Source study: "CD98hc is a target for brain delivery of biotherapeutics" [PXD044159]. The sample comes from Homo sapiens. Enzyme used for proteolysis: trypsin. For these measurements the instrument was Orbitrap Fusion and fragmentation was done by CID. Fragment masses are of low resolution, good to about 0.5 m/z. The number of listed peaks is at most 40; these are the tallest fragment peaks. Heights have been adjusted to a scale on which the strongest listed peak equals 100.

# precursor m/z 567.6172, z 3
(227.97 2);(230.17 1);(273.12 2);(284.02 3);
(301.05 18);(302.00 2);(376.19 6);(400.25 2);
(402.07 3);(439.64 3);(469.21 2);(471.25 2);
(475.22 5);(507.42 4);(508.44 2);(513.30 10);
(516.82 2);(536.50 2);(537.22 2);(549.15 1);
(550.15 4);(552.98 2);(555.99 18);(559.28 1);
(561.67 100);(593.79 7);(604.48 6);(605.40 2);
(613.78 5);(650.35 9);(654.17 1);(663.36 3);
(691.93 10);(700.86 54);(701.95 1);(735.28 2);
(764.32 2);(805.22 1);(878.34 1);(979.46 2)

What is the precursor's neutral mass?
The neutral mass is 1699.830 Da, from (m/z − 1.00728) × 3.

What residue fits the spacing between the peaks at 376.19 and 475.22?
The gap amounts to 99.03; the matching residue is valine (V) at residue mass 99.07.

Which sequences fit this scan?
YHTINGHNC(cam)EVK(tmt) [0.99]

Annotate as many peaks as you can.
- a2, 273.12
- b2-17, 284.02
- b2, 301.05
- y1, 376.19
- b3, 402.07
- y5^2+, 439.64
- y2, 475.22
- y11^3+, 513.30
- prec-18^3+, 561.67
- y8^2+, 593.79
- b10^2+, 613.78
- y9^2+, 650.35
- b11^2+, 663.36
- y10-18^2+, 691.93
- y10^2+, 700.86
- y4, 764.32

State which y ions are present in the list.
y1, y2, y4, y5, y8, y9, y10 and y11.